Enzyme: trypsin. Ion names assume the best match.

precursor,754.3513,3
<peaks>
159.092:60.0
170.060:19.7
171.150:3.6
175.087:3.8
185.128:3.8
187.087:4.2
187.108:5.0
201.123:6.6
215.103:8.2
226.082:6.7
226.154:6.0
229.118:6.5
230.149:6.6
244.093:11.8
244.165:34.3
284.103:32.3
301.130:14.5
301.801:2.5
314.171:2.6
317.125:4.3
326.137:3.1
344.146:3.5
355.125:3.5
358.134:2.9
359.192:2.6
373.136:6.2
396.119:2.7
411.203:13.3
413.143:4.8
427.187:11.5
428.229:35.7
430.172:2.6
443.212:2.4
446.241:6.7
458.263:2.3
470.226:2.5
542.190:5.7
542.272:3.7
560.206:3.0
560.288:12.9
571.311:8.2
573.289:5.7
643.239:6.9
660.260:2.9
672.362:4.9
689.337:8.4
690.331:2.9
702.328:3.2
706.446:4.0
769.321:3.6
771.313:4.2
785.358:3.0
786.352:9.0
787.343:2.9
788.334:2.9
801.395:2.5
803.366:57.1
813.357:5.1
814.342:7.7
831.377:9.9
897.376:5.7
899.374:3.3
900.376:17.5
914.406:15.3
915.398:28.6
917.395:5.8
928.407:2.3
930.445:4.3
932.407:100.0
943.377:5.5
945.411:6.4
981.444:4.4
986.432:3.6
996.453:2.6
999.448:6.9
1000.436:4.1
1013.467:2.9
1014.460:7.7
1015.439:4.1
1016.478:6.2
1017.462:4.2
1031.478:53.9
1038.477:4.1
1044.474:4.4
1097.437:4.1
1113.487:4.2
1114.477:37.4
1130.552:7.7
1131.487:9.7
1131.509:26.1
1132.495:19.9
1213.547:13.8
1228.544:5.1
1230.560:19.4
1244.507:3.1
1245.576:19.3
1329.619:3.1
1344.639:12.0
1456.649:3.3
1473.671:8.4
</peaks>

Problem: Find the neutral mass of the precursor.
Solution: 2260.032 Da, found by subtracting 1.00728 from the m/z and multiplying the difference by 3.

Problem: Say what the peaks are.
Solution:
159.092,Imm-W
187.108,internal VD-CO
201.123,internal EV-CO
215.103,internal VD
226.082,internal NE-H2O
226.154,y2-H2O
229.118,internal EV
230.149,internal TK
244.093,internal NE
244.165,y2
284.103,b2-NH3
301.130,b2
314.171,internal VDV
317.125,internal NW(ox)
326.137,internal EVD-H2O
344.146,internal EVD
355.125,internal NEE-H2O
358.134,internal NEN
359.192,internal ETK
373.136,internal NEE
413.143,b3-NH3
428.229,y3-H2O
430.172,b3
443.212,internal EVDV
446.241,y3
458.263,internal TKEV
542.190,b4-NH3
542.272,y4-H2O
560.206,internal NENW(ox)
560.288,y4
643.239,b5-NH3
660.260,b5
785.358,y6-H2O
786.352,y6-NH3
801.395,y13^2+
803.366,y6
899.374,b7-H2O
900.376,b7-NH3
914.406,y7-H2O
915.398,y7-NH3
917.395,b7
932.407,y7
999.448,b8-NH3
1000.436,b16-H2O^2+
1013.467,y8-H2O
1014.460,y8-NH3
1016.478,b8
1031.478,y8
1113.487,b9-H2O
1114.477,b9-NH3
1130.552,y9
1131.487,b9
1213.547,b10-NH3
1228.544,y10-NH3
1230.560,b10
1245.576,y10
1329.619,b11
1344.639,y11
1456.649,y12-NH3
1473.671,y12

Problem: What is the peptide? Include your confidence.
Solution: WNEETKEVDVVENENW(ox)PK
Reliability: 90%

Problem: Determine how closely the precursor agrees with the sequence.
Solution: Compared with the calculated m/z (754.3501), the error amounts to +1.6 ppm.

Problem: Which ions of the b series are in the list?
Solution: b2, b3, b5, b7, b8, b9, b10 and b11.

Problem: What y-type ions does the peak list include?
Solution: y2, y3, y4, y6, y7, y8, y9, y10, y11, y12 and y13.